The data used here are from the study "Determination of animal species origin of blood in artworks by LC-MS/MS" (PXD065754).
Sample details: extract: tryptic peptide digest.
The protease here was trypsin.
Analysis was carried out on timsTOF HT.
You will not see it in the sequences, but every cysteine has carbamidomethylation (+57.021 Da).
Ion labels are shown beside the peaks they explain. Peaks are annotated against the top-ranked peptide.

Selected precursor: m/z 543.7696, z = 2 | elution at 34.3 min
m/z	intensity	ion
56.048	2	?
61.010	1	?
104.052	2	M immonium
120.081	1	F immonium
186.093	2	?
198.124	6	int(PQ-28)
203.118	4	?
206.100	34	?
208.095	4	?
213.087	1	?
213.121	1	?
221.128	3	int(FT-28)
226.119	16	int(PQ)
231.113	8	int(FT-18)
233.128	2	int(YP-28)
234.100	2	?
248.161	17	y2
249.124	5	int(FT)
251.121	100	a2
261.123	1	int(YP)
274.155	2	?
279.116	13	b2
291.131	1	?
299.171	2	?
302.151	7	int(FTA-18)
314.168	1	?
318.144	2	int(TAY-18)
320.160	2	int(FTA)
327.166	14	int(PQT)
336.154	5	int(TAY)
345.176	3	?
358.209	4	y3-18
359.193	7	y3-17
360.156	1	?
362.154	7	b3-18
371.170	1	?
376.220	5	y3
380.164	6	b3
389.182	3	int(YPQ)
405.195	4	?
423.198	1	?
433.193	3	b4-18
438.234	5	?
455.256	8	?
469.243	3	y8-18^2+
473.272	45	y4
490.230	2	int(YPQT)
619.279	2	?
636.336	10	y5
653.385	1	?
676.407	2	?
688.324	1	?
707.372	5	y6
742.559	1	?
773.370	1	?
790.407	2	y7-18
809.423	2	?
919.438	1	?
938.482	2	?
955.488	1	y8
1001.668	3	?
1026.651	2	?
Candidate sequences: {"MFTAYPQTK": "99%"}
Calculated monoisotopic mass: 1085.5216 Da
Precursor mass error: +2.8 ppm
Intensity explained: 76%
Bond coverage: 7 of 8
Neutral mass: 1085.525 Da
Order not fixed by the main ion series: T8-K9